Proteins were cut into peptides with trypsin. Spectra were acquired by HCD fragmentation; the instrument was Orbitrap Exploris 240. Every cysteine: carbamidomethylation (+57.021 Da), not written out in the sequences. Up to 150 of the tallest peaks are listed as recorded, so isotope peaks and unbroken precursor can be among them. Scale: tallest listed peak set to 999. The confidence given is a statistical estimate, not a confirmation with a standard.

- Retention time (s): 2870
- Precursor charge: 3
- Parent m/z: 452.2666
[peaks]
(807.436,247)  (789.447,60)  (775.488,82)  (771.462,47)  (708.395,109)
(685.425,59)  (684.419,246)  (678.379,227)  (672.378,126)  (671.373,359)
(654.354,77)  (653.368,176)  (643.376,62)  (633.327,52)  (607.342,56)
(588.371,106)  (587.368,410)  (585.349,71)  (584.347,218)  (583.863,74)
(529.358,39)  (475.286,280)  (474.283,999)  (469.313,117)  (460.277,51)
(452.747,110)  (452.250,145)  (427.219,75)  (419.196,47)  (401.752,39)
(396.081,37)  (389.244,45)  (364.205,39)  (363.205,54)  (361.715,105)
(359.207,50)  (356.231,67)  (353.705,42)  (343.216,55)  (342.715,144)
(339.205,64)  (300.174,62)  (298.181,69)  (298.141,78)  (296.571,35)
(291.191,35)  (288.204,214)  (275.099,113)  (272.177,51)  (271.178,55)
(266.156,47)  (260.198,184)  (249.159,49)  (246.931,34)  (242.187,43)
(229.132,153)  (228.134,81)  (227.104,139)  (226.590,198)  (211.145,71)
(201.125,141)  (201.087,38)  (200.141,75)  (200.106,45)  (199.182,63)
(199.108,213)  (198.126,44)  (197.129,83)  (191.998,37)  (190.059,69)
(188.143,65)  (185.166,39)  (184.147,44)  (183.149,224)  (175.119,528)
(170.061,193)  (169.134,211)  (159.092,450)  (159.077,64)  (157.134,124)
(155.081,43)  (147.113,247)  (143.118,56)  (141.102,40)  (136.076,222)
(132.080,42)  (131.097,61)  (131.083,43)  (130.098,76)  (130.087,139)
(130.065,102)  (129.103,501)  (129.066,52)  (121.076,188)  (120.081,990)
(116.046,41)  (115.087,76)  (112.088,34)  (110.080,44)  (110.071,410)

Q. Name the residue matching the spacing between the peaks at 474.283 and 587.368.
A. Difference 113.085, in line with leucine or isoleucine (L/I) (residue mass 113.084).

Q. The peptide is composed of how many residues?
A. Number of residues: 11.

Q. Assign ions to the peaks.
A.
175.119 → y1 +R
288.204 → y2 +L
474.283 → y3 +W
587.368 → y4 +L
684.419 → y5 +P
342.715 → y5²⁺
771.462 → y6 +S
242.187 → b2 +KI
356.231 → b3 +N
469.313 → b4 +L
584.347 → b5 +D
671.373 → b6 +S
271.178 → y2-NH3
229.132 → y3-NH3²⁺
339.205 → b3-NH3
653.368 → b6-H2O
654.354 → b6-NH3
643.376 → a6
112.088 → imm R-NH3
159.092 → imm W
343.216 → y5²⁺ 13C
475.286 → y3 13C
585.349 → b5 13C
588.371 → y4 13C
672.378 → b6 13C
685.425 → y5 13C

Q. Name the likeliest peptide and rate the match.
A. KINLDSPLWLR - 0.99

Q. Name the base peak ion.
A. m/z 474.283 is labelled y3, which refers to the last 3 residues (WLR), charge 1+.

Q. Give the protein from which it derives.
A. DNA-directed RNA polymerase subunit beta' (rpoC1, P56763), residues 595 to 605; number of other genes with the same peptide: 1.

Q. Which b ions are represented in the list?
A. b2, b3, b4, b5 and b6.

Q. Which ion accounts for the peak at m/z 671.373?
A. m/z 671.373 is labelled b6, which refers to the first 6 residues (KINLDS), charge 1+.